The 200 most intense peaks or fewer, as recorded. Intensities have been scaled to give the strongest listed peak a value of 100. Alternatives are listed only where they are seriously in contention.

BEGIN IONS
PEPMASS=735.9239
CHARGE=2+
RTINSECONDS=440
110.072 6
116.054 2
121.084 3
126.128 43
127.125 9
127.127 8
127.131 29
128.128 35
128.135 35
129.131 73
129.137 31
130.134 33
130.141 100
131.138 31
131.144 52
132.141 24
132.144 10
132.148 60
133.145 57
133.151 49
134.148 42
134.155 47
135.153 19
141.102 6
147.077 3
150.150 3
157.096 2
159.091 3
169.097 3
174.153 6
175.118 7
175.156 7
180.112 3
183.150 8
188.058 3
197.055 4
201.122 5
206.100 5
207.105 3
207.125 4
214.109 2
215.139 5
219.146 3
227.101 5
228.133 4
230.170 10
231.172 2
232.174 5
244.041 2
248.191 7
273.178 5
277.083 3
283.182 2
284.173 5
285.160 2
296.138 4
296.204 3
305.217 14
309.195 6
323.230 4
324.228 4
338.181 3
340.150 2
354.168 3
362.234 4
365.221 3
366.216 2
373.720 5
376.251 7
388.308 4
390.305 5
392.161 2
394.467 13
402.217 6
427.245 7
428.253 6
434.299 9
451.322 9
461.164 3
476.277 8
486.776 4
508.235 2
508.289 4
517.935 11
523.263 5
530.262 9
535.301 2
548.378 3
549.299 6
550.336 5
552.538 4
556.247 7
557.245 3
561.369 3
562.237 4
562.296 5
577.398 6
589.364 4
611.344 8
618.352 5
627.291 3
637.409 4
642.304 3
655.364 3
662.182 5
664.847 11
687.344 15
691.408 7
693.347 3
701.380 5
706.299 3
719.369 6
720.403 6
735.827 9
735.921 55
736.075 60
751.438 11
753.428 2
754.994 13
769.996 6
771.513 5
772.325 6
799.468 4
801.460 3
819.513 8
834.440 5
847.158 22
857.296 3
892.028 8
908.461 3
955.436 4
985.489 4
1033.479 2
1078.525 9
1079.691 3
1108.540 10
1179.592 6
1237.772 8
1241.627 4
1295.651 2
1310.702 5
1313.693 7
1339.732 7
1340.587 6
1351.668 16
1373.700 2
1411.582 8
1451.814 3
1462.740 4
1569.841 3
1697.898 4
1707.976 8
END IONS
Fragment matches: 451.32 y1 | 637.41 y2 | 751.44 y4 | 362.23 b1 | 476.28 b2 | 589.36 b3 | 720.40 b4 | 834.44 b6 | 434.30 y1-NH3 | 561.37 a3 | 735.92 prec++ | 159.09 imm. W | 126.13 reporter ion | 127.13 reporter ion | 127.13 reporter ion | 127.13 reporter ion | 128.13 reporter ion | 128.14 reporter ion | 129.13 reporter ion | 129.14 reporter ion | 130.13 reporter ion | 130.14 reporter ion | 131.14 reporter ion | 131.14 reporter ion | 132.14 reporter ion | 132.14 reporter ion | 132.15 reporter ion | 133.15 reporter ion | 133.15 reporter ion | 134.15 reporter ion | 134.16 reporter ion | 135.15 reporter ion
Peptide: [TMTpro]-GNLMGGWK[TMTpro]
Confidence: probable, 90%
Modifications: a TMTpro tag on the N-terminus and a TMTpro tag on K8
Elemental formula: C54[13C]14H109N13[15N]4O16S
Calculated mass: 1469.8310 Da
Precursor mass error: +1.5 ppm
Explained intensity: 57%
Bond coverage: 6 of 7
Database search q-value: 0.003

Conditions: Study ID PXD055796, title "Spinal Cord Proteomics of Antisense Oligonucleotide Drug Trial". Taxonomy: Homo sapiens. Recorded for this sample: run type: fraction series; material: spinal cord tissue; extract: high-pH reversed-phase peptide fraction; fraction: 28. The proteins were cleaved with trypsin. The measurements used Orbitrap Astral as the mass spectrometer and HCD for fragmentation.